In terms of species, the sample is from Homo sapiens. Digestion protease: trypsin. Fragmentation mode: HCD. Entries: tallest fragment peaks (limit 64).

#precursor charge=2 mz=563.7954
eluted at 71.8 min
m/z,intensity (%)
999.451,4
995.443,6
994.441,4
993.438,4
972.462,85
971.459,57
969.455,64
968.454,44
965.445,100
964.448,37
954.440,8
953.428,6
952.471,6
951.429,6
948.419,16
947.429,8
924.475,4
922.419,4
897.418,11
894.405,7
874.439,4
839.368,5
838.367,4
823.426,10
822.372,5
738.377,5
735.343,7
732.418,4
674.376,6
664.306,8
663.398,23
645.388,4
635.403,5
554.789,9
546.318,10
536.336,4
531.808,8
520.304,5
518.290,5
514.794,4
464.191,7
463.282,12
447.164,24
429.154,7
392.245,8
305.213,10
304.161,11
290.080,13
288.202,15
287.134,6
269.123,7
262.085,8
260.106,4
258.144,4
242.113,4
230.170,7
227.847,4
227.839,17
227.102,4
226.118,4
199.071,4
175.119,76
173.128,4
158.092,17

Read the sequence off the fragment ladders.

With a charge of 2+, the precursor at m/z 563.7954 amounts to 1125.576 Da as a neutral molecule.

Reading from the C-terminal end, the y series starts at water plus a proton (19.018):
y1 175.119: +156.101 = R
y2 304.161: +129.042 = E
y3 464.191: +160.030 = C(+57.02)
y5 664.306: +200.115 = a gap, perhaps L/I + S, or T + V
y6 735.343: +71.037 = A
End of the y ladder to MH+: 391.24 = S with the terminal +304.21

Here is the b series, read from the N-terminus and starting from a proton (1.007):
b1 392.245: +391.238 = S with the terminal +304.21
b2 463.282: +71.037 = A
b4 663.398: +200.116 = a gap, perhaps L/I + S, or T + V
b5 823.426: +160.028 = C(+57.02)
b6 952.471: +129.045 = E
From: last b ion; to: whole peptide (MH+ - H2O); difference: 156.10 = R

These singly charged ions give only part of the sequence: [+304.2071]-SA<200.116>C[+57.0215]ER.

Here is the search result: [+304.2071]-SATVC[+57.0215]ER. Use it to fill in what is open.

TV weighs 200.116, for the gap of 200.116.
Its calculated mass is 1125.577 Da, and the precursor gives 1125.576.

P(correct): 0.95
Ions assigned:
* 158.09 = y(1)-NH3
* 175.12 = y(1)
* 287.13 = y(2)-NH3
* 304.16 = y(2)
* 305.21 = intact tag
* 392.25 = b(1)
* 447.16 = y(3)-NH3
* 463.28 = b(2)
* 464.19 = y(3)
* 536.34 = a(3)
* 546.32 = b(3)-H2O
* 554.79 = precursor-H2O^2
* 635.40 = a(4)
* 645.39 = b(4)-H2O
* 663.40 = b(4)
* 664.31 = y(5)
* 735.34 = y(6)
* 823.43 = b(5)
* 924.48 = a(6)
* 952.47 = b(6)